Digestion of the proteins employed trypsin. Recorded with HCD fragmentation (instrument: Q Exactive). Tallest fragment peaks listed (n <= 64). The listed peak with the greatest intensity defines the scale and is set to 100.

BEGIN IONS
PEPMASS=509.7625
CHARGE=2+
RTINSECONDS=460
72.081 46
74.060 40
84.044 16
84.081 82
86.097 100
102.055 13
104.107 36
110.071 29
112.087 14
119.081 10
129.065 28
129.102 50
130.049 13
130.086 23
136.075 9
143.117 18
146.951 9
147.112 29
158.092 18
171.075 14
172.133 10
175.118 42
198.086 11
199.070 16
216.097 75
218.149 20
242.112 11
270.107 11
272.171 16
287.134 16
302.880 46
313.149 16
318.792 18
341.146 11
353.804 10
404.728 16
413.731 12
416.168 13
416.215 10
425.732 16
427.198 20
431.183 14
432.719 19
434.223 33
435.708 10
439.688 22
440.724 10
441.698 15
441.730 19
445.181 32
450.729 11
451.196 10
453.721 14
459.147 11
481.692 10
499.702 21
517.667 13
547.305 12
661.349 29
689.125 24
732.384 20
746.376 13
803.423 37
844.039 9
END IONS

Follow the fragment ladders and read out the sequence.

Precursor m/z 509.7625 at 2+ works out to 1017.510 Da neutral mass.

In the y series, reading runs from the C-terminus and begins at water plus a proton (19.018):
y1 147.112: +128.094 = K
y2 218.149: +71.037 = A
y4 434.223: +216.074 = maybe D + T, or E + S; order not shown
y5 547.305: +113.082 = L/I
y6 661.349: +114.044 = N
y7 732.384: +71.035 = A
y8 803.423: +71.039 = A
Gap from the last y ion to MH+: 215.09 = maybe N + T, or Q + S; order not shown

b ladder, read from the N-terminal end, beginning with a proton (1.007):
b2 216.097: +215.090 = maybe N + T, or Q + S; order not shown
b3 287.134: +71.037 = A

Reading, N- to C-terminus: [gap 215.090]AANL[gap 216.074]AK (unresolved stretches are given as masses). L is written for L/I.

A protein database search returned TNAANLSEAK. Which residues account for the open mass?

TN weighs 215.091, for the gap of 215.090.
SE weighs 216.075, for the gap of 216.074.
Total: 1017.509 Da calculated, 1017.510 Da from the precursor.

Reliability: firm
Marked peaks: 74.060 -> a1; 84.044 -> imm E-H2O; 84.081 -> imm K-NH3; 86.097 -> imm L/I; 102.055 -> imm E; 129.102 -> y1-H2O; 130.086 -> y1-NH3; 147.112 -> y1; 198.086 -> b2-H2O; 199.070 -> b2-NH3; 216.097 -> b2; 218.149 -> y2; 270.107 -> b3-NH3; 287.134 -> b3; 341.146 -> b4-NH3; 416.215 -> y4-H2O; 434.223 -> y4; 547.305 -> y5; 661.349 -> y6; 732.384 -> y7; 803.423 -> y8